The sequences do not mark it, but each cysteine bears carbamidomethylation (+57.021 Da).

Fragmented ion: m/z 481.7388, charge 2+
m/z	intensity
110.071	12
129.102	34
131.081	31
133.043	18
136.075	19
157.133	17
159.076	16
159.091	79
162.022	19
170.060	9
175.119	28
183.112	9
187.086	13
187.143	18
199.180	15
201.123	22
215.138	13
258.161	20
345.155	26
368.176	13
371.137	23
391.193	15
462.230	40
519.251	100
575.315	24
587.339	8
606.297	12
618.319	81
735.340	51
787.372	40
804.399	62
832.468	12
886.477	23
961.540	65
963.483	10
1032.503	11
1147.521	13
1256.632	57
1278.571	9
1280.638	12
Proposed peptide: SAWVSQER
Match confidence: almost certain, 98%
Also possible: none close
Modifications: none
Theoretical neutral mass: 961.4617 Da
Bond coverage: 4 of 7
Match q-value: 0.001
Protein: Junction-mediating and -regulatory protein (JMY, Q8N9B5)
Location: 669-676
Observed mass: 961.463 Da
Ion assignments:
mz,ion
175.119,y1 +R
519.251,y4 +SQE
618.319,y5 +V
804.399,y6 +W
159.076,b2 +SA
345.155,b3 +W
787.372,y6-NH3
131.081,a2
159.091,immonium W

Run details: The sample was obtained from Homo sapiens. Conditions of this sample: strain: HCT116; material: cells; treatment: DSP crosslinking; extract: immunoprecipitation, on-bead tryptic digest. Proteins were digested with trypsin. The experiment used Q Exactive Plus as its mass spectrometer. Fragment peaks have been charge-reduced to 1+ wherever their charge could be determined.